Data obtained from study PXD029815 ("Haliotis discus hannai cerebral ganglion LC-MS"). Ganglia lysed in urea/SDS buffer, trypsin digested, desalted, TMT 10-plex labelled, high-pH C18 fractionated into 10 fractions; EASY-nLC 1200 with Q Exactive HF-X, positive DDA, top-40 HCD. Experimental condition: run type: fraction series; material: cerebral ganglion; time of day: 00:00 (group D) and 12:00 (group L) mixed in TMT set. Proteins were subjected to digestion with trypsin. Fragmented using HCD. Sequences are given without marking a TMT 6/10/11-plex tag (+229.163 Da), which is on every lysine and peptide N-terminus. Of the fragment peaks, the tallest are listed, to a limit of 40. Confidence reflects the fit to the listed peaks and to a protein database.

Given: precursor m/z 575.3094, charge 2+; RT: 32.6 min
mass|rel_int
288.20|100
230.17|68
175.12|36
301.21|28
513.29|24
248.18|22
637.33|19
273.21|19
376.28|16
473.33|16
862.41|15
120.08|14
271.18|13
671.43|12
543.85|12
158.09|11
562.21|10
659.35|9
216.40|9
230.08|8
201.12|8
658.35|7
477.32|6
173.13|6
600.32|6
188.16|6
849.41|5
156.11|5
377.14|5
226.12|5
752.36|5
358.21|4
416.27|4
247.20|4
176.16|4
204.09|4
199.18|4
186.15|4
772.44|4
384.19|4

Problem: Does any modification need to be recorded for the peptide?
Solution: Yes. Reportable: deamidation on N3.

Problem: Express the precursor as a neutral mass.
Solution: 1148.604 Da. Working: subtract the proton mass 1.00728 from the m/z, then multiply by 2.

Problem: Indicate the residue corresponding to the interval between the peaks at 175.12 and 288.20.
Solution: The spacing comes out at 113.08. That corresponds to leucine or isoleucine (L/I), residue mass 113.08.

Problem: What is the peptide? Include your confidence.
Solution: APN[+0.9840]SFDLR 0.99

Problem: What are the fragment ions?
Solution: 288.20 y2 | 230.17 whole tag | 175.12 y1 | 301.21 b1 | 513.29 b3 | 637.33 y5 | 273.21 a1 | 862.41 b6 | 120.08 imm(F) | 271.18 y2-NH3 | 158.09 y1-NH3 | 562.21 internal-PN[+0.9840]SFD | 600.32 b4 | 849.41 y7 | 752.36 y6

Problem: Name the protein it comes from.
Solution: Alpha-1,4 glucan phosphorylase (Pyg, A0A4P2VS78), residues 250 to 257.

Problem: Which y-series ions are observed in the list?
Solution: y1, y2, y5, y6 and y7.